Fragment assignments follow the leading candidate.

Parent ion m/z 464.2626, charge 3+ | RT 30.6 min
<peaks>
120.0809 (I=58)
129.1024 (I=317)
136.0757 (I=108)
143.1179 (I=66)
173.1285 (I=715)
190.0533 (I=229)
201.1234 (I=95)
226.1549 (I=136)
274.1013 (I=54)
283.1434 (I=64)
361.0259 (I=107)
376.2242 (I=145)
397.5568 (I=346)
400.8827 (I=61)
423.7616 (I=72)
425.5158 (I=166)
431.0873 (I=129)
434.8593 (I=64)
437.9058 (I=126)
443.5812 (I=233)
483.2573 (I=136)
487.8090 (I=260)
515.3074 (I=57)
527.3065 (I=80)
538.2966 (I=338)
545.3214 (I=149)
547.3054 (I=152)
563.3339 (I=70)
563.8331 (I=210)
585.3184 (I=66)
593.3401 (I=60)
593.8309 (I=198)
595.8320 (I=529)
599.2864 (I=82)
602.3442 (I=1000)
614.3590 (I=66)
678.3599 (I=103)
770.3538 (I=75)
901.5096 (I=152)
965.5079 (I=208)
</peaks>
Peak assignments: y4 563.3339, y5 678.3599, y8 965.5079, y8 2+ 483.2573, y9 2+ 547.3054, y10 2+ 595.8320, y10 3+ 397.5568, b2 201.1234, y4-H2O 545.3214, y5-CH4SO 614.3590, y8-CH4SO 901.5096, y9-CH4SO 2+ 515.3074, y9-H2O 2+ 538.2966, y10-CH4SO 2+ 563.8331, a2 173.1285
Peptide matches: {"SLPKSTVDKM[+15.9949]LR": "near certain, 99%"}
Precursor error: +0.7 ppm; Bonds covered: 5 of 11; Protein match: Phospholipid-transporting ATPase ABCA1 (ABCA1, O95477); Precursor neutral mass: 1389.766 Da

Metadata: Sample: Homo sapiens. Experimental condition: extract: HLA-I bound peptides (immunoprecipitation). The peptides were measured without protease digestion. Fragmentation by HCD; spectra measured on Orbitrap Fusion Lumos.